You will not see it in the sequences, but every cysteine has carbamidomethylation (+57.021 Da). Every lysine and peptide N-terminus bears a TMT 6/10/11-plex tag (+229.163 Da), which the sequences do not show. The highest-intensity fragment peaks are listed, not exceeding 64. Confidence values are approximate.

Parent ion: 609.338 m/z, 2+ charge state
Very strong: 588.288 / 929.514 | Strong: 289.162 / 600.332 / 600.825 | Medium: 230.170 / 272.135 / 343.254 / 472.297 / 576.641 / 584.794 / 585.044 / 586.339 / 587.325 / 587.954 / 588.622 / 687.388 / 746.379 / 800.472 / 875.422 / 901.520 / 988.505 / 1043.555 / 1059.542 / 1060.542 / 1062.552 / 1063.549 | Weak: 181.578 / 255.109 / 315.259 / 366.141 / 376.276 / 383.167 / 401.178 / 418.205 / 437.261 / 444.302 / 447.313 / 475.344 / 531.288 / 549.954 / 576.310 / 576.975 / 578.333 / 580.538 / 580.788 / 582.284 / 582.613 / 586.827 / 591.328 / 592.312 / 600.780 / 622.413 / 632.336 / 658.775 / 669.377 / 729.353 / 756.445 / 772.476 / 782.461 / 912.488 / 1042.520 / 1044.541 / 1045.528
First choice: LENTIENR
Conf.: almost certain
Mods: only the fixed ones | Theoretical neutral mass: 1216.6615 Da | Backbone bonds with an ion: 7 of 7 | Protein: Fructose-bisphosphate aldolase (FBPA, Q7KQL9) | Protein's organism: Plasmodium falciparum | Observed mass: 1216.661 Da | Order not fixed by the main ion series: none
Assignments: tag ion = 230.170, y2-NH3 = 272.135, y2 = 289.162, a1 = 315.259, b1 = 343.254, y3-NH3 = 401.178, y3 = 418.205, a2 = 444.302, b2 = 472.297, y4 = 531.288, b3 = 586.339, precursor-H2O^2 = 600.332, precursor-NH3^2 = 600.825, y5 = 632.336, b4-H2O = 669.377, b4 = 687.388, y6-NH3 = 729.353, y6 = 746.379, a5 = 772.476, b5-H2O = 782.461, b5 = 800.472, y7 = 875.422, a6 = 901.520, b6-NH3 = 912.488, b6 = 929.514, b7 = 1043.555

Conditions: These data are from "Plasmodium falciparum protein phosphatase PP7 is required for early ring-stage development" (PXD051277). Species sampled: Plasmodium falciparum 3D7. Sample details: strain: 3D7 DiCre PP7-HA:loxP; material: schizonts (saponin-lysed parasite pellet); medium: RPMI 1640 with Albumax II in human erythrocytes; extract: SMOAC phosphopeptide enrichment, basic reversed-phase fractionation; tmt channels: vehicle (DMSO) vs rapamycin-induced PP7 disruption, 5 each; fraction: fraction 4. Proteins were cut into peptides with trypsin. Measured on Orbitrap Eclipse (CID).